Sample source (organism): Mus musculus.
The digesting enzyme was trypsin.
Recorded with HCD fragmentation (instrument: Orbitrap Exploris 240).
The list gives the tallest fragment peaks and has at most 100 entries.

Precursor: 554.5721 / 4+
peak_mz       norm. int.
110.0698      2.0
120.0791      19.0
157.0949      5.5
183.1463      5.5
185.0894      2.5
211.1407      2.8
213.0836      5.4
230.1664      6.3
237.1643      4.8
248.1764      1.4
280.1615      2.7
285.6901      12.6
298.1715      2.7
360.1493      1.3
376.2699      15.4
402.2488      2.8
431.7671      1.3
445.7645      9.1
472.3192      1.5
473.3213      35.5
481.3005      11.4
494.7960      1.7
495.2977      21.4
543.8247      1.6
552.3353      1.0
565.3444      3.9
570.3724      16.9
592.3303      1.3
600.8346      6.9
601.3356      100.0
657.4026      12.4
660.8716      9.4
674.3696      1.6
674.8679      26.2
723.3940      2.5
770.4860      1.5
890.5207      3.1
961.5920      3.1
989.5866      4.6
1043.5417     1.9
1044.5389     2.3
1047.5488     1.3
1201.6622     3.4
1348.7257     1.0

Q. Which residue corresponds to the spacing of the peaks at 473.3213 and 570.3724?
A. A gap of 97.0511 fits proline (P), residue mass 97.0528.

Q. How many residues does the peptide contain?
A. The peptide is 14 residues long.

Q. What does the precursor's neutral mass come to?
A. Using (m/z − 1.00728) × 4, the mass is 2214.259 Da.

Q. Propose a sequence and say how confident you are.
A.
1) (+229.16)-SK(+229.16)ESVPDFPLSPPK(+229.16) (confident, 99%)

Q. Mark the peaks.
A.
m/z 376.27: y_1
m/z 473.32: y_2
m/z 237.16: y_2^2
m/z 570.37: y_3
m/z 285.69: y_3^2
m/z 657.40: y_4
m/z 770.49: y_5
m/z 402.25: b_3^2
m/z 890.52: b_4
m/z 445.76: b_4^2
m/z 989.59: b_5
m/z 495.30: b_5^2
m/z 543.82: b_6^2
m/z 1201.66: b_7
m/z 601.34: b_7^2
m/z 1348.73: b_8
m/z 674.87: b_8^2
m/z 723.39: b_9^2
m/z 592.33: b_7-H2O^2
m/z 961.59: a_5
m/z 157.09: internal SP-CO
m/z 183.15: internal PL-CO
m/z 185.09: internal SP
m/z 211.14: internal PL
m/z 213.08: internal PD
m/z 280.16: internal PLS-H2O
m/z 298.17: internal PLS
m/z 360.15: internal PDF
m/z 120.08: imm(F)
m/z 230.17: whole tag

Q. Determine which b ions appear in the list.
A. b3, b4, b5, b6, b7, b8 and b9.

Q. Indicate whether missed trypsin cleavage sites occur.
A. The missed-cleavage count is 1, with no cut after K2.